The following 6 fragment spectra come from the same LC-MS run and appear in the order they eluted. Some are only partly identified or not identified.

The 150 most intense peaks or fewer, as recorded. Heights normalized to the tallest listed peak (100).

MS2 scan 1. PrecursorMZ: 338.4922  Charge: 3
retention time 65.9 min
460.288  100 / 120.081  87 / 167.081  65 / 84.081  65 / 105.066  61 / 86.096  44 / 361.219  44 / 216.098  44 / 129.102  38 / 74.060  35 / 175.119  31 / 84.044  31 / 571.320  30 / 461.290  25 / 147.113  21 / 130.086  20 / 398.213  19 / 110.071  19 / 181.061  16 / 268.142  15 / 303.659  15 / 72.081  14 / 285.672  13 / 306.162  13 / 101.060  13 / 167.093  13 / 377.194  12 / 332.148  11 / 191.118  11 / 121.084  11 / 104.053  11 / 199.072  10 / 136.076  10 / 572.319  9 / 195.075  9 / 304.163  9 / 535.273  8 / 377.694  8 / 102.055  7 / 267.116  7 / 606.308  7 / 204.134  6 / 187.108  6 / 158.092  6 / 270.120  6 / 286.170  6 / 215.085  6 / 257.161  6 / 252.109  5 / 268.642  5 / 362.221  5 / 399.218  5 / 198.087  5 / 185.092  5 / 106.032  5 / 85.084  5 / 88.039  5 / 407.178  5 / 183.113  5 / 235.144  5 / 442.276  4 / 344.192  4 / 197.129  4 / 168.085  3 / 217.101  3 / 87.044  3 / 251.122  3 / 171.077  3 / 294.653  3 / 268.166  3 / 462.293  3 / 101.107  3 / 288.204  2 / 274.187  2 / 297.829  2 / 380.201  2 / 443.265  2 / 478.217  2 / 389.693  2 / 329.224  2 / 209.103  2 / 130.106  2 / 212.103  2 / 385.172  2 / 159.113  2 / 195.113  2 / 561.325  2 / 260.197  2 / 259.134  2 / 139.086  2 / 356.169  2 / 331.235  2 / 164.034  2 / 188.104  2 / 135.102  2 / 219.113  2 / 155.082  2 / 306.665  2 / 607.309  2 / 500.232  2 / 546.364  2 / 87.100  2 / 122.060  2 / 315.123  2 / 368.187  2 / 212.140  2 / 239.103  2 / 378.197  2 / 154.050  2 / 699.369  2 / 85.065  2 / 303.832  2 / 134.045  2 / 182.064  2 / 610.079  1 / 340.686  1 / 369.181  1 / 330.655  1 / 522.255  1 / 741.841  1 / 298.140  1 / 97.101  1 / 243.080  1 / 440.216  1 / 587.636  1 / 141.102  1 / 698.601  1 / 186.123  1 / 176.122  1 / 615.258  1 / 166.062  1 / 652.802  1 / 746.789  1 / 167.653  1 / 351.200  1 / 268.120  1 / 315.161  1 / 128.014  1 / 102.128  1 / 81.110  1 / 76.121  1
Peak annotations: 120.081 is imm. F | 84.081 is imm. K-NH3 | 129.102 is y1-H2O | 74.060 is y1²⁺ | 84.044 is imm. E-H2O | 147.113 is y1 | 130.086 is y1-NH3 | 398.213 is y3 | 110.071 is imm. H | 268.142 is y4²⁺ | 303.659 is y5²⁺ | 377.194 is y6²⁺ | 121.084 is imm. F iso1 | 104.053 is imm. M | 304.163 is y5²⁺ iso1 | 535.273 is y4 | 377.694 is y6²⁺ iso1 | 102.055 is a1 | 606.308 is y5 | 204.134 is y2 | 187.108 is y2-NH3 | 268.642 is y4²⁺ iso1 | 399.218 is y3 iso1 | 85.084 is imm. K-NH3 iso1 | 101.107 is imm. K | 130.106 is y1-H2O iso1 | 356.169 is int. FAH | 607.309 is y5 iso1 | 378.197 is y6²⁺ iso2 | 243.080 is b2-H2O | 186.123 is y2-H2O
Best hit: EMFAHH[+57.0215]GK (likely)

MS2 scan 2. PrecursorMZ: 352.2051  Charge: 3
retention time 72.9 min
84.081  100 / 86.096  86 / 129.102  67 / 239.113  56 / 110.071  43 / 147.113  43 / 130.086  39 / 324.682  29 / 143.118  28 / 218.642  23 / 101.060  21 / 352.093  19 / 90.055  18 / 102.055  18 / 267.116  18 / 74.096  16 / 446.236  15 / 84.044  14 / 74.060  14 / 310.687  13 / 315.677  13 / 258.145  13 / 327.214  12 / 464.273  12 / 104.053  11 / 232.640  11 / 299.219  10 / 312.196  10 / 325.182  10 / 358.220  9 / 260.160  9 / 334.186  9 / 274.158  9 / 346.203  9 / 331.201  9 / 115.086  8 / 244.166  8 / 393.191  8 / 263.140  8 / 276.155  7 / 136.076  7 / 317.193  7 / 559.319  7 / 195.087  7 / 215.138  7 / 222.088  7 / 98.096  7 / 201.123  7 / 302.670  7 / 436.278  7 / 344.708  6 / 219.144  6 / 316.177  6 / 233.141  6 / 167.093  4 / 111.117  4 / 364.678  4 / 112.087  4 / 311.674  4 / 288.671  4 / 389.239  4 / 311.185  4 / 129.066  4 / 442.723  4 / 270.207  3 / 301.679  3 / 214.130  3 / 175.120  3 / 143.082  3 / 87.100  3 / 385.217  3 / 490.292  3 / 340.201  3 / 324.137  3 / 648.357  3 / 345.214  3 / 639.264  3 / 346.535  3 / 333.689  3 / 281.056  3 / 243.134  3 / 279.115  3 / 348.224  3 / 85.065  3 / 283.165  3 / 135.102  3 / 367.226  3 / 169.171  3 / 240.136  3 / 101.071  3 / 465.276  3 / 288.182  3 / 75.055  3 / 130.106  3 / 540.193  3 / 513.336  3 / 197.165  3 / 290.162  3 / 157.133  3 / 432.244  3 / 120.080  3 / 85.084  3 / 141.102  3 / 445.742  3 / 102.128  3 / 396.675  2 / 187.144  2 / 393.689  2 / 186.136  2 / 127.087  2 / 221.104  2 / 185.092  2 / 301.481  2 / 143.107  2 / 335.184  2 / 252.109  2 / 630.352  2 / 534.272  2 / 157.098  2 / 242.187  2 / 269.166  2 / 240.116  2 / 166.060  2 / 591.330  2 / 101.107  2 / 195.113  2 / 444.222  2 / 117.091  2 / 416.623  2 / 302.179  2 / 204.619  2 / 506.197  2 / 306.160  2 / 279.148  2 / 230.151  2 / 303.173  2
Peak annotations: 84.081 is imm. K-NH3 | 86.096 is imm. L/I | 129.102 is y1-H2O | 110.071 is imm. H | 147.113 is y1 | 130.086 is y1-NH3 | 324.682 is b5-H2O²⁺ | 102.055 is imm. E | 446.236 is b7-NH3²⁺ | 84.044 is imm. E-H2O | 74.060 is y1²⁺ | 258.145 is y2-H2O | 327.214 is b2 | 464.273 is b3 | 232.640 is b3²⁺ | 299.219 is a2 | 325.182 is b5-H2O²⁺ iso1 | 274.158 is b4-H2O²⁺ | 346.203 is prec-H2O³⁺ | 276.155 is y2 | 436.278 is a3 | 233.141 is b3²⁺ iso1 | 112.087 is imm. R-NH3 | 389.239 is y3 | 214.130 is b1 | 87.100 is imm. L/I iso1 | 490.292 is y4 | 648.357 is b5-H2O | 346.535 is prec-H2O³⁺ iso1 | 333.689 is b5²⁺ | 283.165 is b4²⁺ | 465.276 is b3 iso1 | 130.106 is y1-H2O iso1 | 85.084 is imm. K-NH3 iso1 | 445.742 is b7-H2O²⁺ | 186.136 is a1 | 591.330 is y5 | 101.107 is imm. K
Best hit: [+57.0215]-RLHTTIEK (likely)

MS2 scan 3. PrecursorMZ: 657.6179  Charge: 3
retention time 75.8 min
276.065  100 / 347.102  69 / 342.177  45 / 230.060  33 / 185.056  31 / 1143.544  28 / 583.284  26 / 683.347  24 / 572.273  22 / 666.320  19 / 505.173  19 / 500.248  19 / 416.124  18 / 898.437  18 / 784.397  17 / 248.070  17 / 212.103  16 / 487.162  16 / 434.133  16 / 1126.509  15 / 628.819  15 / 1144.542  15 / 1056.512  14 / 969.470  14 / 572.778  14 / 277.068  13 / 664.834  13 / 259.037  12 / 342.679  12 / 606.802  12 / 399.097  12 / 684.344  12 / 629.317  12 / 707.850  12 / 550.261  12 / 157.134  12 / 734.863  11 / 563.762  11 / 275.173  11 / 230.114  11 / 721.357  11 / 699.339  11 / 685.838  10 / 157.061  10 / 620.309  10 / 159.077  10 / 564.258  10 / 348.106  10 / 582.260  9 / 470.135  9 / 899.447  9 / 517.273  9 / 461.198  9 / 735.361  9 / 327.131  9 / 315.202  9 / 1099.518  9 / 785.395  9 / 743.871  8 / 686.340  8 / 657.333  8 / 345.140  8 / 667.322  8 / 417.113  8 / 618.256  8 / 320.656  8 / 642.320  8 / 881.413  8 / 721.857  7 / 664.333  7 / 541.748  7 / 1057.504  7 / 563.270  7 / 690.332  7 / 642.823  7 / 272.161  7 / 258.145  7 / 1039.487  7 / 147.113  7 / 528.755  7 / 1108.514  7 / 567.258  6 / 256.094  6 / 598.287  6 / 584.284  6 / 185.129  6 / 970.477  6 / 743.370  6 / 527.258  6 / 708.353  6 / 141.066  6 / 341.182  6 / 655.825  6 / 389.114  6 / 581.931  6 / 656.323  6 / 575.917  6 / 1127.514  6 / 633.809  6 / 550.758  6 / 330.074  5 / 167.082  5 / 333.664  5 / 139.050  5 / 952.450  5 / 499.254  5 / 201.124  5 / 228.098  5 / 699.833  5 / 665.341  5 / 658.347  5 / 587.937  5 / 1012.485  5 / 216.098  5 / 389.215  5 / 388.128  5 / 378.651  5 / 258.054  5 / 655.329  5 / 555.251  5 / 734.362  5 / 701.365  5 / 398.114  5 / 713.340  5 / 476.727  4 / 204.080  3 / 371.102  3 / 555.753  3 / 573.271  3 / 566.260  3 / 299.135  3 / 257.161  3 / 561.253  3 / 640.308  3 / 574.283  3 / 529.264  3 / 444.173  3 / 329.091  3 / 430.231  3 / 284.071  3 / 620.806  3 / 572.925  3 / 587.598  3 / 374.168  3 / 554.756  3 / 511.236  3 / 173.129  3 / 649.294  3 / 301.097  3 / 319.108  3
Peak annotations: 276.065 is b2 | 347.102 is b3 | 505.173 is b5 | 500.248 is y4-NH3 | 416.124 is b4-H2O | 248.070 is a2 | 212.103 is int. ASA-H2O | 487.162 is b5-H2O | 434.133 is b4 | 277.068 is b2 iso1 | 275.173 is y2 | 230.114 is int. ASA | 348.106 is b3 iso1 | 517.273 is y4 | 345.140 is int. DASA | 618.256 is b6 | 272.161 is int. SAI | 258.145 is y2-NH3 | 147.113 is y1 | 389.215 is y3 | 258.054 is b2-H2O | 257.161 is y2-H2O | 329.091 is b3-H2O | 319.108 is a3
Best hit: C[+57.0215]DASAISSANMM[+15.9949]TPQNQK via the M+1 peak (toss-up); C[+57.0215]DASAISSANM[+15.9949]MTPQNQK via the M+1 peak (toss-up)

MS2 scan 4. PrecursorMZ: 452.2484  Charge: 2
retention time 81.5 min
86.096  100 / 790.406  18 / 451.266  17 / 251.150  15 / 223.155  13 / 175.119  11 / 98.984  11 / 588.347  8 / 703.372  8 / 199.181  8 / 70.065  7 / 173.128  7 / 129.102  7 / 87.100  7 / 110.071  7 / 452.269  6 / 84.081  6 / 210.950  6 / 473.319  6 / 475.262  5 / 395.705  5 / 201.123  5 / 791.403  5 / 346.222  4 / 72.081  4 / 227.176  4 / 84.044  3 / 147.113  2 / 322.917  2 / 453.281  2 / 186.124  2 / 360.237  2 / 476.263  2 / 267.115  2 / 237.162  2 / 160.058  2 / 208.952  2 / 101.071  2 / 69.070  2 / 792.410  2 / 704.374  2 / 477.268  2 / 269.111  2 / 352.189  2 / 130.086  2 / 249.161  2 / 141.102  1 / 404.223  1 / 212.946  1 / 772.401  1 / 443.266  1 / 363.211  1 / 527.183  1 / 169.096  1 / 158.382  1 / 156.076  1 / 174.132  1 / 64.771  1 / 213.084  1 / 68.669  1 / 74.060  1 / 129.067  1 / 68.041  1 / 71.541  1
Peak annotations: 86.096 is imm. L/I | 790.406 is y6 | 175.119 is y1 | 588.347 is y4 | 703.372 is y5 | 173.128 is a2 | 87.100 is imm. L/I iso1 | 473.319 is y3 | 395.705 is y6²⁺ | 201.123 is b2 | 791.403 is y6 iso1 | 360.237 is y2 | 792.410 is y6 iso2 | 704.374 is y5 iso1 | 352.189 is y5²⁺ | 772.401 is y6-H2O | 174.132 is a2 iso1
Best hit: ISDDIK[+57.0215]R (very likely)

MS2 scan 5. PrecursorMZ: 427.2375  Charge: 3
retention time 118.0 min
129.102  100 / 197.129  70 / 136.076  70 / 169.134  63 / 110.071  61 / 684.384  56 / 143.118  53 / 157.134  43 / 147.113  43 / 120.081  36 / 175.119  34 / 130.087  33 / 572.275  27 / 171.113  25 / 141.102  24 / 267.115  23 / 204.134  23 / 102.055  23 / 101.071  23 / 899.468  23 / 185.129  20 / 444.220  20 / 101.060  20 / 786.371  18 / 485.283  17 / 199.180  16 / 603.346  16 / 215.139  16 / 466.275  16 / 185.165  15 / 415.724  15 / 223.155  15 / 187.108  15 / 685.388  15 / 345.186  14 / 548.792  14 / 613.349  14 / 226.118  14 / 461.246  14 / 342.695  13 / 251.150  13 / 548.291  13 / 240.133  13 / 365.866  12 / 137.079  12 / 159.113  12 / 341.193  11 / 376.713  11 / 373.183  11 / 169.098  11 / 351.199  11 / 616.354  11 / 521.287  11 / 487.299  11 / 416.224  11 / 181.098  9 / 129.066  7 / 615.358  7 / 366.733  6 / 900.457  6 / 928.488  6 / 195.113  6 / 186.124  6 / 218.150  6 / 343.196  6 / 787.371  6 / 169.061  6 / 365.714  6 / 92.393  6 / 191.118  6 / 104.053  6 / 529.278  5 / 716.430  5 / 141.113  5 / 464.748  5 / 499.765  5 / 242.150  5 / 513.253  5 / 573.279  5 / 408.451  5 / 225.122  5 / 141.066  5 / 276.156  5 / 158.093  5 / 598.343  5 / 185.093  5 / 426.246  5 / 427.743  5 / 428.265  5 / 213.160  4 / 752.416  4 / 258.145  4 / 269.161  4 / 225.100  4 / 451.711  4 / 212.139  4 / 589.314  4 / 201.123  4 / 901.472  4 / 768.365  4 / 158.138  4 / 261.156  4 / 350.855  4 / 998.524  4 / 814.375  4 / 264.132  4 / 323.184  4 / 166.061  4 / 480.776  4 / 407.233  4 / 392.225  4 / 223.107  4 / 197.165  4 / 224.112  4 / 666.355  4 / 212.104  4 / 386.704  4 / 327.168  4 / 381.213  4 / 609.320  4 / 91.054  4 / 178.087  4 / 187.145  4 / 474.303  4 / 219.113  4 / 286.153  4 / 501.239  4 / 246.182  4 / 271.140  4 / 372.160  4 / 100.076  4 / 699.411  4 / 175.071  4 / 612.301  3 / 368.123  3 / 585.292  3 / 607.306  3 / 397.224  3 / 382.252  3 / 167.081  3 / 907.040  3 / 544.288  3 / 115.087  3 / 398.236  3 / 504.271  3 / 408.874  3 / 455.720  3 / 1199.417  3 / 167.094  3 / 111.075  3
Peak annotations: 129.102 is y1-H2O | 110.071 is imm. H | 157.134 is a2 | 147.113 is y1 | 130.087 is y1-NH3 | 102.055 is imm. E | 101.071 is imm. Q | 899.468 is y7 | 185.129 is b2 | 786.371 is y6 | 548.792 is y9²⁺ iso1 | 548.291 is y9²⁺ | 365.866 is y9³⁺ | 341.193 is y2 | 787.371 is y6 iso1 | 529.278 is y4 | 499.765 is y8²⁺ | 768.365 is y6-H2O | 158.138 is a2 iso1 | 998.524 is y8 | 323.184 is y2-H2O | 111.075 is imm. H iso1
Best hit: IAPVIEQTSH[+57.0215]K (likely)

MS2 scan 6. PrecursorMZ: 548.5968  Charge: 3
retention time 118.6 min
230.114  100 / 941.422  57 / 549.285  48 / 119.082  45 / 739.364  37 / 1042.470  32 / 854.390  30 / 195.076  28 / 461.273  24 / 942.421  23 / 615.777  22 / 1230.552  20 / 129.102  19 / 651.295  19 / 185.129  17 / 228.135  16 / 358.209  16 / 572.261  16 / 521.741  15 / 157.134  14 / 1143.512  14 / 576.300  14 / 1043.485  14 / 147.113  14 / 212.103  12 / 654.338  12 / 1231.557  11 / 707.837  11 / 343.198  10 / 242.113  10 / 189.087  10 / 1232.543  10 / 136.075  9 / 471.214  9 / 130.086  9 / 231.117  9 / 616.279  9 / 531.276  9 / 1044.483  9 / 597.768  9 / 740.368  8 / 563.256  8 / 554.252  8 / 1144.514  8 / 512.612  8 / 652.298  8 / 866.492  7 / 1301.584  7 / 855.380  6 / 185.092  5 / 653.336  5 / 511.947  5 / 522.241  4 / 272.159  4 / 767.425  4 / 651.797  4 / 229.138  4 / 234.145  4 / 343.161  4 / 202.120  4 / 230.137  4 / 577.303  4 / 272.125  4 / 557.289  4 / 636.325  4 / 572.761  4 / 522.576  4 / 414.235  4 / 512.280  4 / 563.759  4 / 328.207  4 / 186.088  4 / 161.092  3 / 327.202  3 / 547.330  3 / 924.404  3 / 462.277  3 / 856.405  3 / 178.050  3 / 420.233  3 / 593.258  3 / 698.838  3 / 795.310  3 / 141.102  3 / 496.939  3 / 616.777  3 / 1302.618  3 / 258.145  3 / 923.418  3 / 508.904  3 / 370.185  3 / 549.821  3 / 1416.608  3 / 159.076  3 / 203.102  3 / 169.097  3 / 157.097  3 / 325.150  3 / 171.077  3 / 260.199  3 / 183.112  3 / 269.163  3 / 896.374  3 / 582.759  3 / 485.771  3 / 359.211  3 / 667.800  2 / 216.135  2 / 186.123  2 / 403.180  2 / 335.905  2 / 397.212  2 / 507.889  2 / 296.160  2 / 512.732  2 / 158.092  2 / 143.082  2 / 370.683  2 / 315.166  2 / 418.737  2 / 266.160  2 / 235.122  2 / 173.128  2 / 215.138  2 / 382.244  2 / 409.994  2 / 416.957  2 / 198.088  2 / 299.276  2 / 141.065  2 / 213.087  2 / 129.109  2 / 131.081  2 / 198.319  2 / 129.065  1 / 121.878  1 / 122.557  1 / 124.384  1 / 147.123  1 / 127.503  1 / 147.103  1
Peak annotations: 230.114 is b2 | 941.422 is y7 | 739.364 is y5 | 1042.470 is y8 | 854.390 is y6 | 461.273 is y3 | 942.421 is y7 iso1 | 615.777 is y10²⁺ | 1230.552 is y10 | 129.102 is y1-H2O | 651.295 is y11²⁺ | 185.129 is int. IA | 572.261 is y9²⁺ | 521.741 is y8²⁺ | 157.134 is int. IA-CO | 1143.512 is y9 | 576.300 is y4 | 147.113 is y1 | 212.103 is b2-H2O | 1231.557 is y10 iso1 | 707.837 is y12²⁺ | 343.198 is b3 | 189.087 is int. ST | 136.075 is imm. Y | 471.214 is y7²⁺ | 130.086 is y1-NH3 | 231.117 is b2 iso1 | 616.279 is y10²⁺ iso1 | 740.368 is y5 iso1 | 563.256 is y9-H2O²⁺ | 1144.514 is y9 iso1 | 1301.584 is y11 | 185.092 is int. TT-H2O | 522.241 is y8²⁺ iso1 | 272.159 is int. IAS | 651.797 is y11²⁺ iso1 | 202.120 is a2 | 577.303 is y4 iso1 | 572.761 is y9²⁺ iso1 | 414.235 is b4 | 563.759 is y9-H2O²⁺ iso1 | 161.092 is int. ST-CO | 924.404 is y7-NH3 | 462.277 is y3 iso1 | 593.258 is int. YDK[+57.0215]E | 698.838 is y12-H2O²⁺ | 616.777 is y10²⁺ iso2 | 258.145 is y2-H2O | 923.418 is y7-H2O | 370.185 is y5²⁺ | 159.076 is int. AS | 203.102 is int. TT | 171.077 is int. ST-H2O | 397.212 is b4-NH3 | 512.732 is y8-H2O²⁺ | 370.683 is y5²⁺ iso1 | 315.166 is int. K[+57.0215]E | 141.065 is int. AS-H2O | 213.087 is b2-NH3 | 131.081 is int. AS-CO
Best hit: TQIASTTSDYDK[+57.0215]EK (toss-up); TQIASTTSDYDKE[+57.0215]K (long shot)

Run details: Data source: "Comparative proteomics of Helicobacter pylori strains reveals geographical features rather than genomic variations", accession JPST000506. Sample details: organism: Helicobacter pylori. Protease for the digest: trypsin.